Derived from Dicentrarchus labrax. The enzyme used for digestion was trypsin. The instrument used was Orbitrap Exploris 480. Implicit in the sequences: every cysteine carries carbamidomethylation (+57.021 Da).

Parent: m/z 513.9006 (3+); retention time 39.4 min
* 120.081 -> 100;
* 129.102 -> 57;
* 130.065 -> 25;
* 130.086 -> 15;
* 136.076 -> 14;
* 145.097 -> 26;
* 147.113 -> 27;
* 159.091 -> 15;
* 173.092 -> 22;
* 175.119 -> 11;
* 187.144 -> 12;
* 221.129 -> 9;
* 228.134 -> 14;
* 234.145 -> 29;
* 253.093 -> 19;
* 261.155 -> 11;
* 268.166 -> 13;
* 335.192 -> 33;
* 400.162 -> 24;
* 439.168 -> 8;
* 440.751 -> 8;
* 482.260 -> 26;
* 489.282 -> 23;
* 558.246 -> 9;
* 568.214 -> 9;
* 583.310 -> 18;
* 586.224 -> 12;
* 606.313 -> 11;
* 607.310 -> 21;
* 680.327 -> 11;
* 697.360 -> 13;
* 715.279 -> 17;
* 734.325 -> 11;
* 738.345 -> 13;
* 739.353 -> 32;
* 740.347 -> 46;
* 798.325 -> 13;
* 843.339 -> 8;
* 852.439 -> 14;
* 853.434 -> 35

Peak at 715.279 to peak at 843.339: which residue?
The distance between the peaks is 128.060, which fits the residue mass of glutamine (Q), 128.059.

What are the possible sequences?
{"FDHWEQNTFTSK": "99%"}

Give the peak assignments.
120.081 immonium F, 129.102 y1-H2O, 335.192 y3, 234.145 y2, 147.113 y1, 482.260 y4, 400.162 b3, 253.093 int. DH, 583.310 y5, 715.279 b5, 159.091 immonium W, 130.086 y1-NH3, 697.360 y6, 680.327 y6-NH3, 568.214 int. DHWE, 843.339 b6

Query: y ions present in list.
y1, y2, y3, y4, y5 and y6.

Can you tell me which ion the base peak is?
m/z 120.081 is labelled immonium F, which refers to the immonium ion of phenylalanine.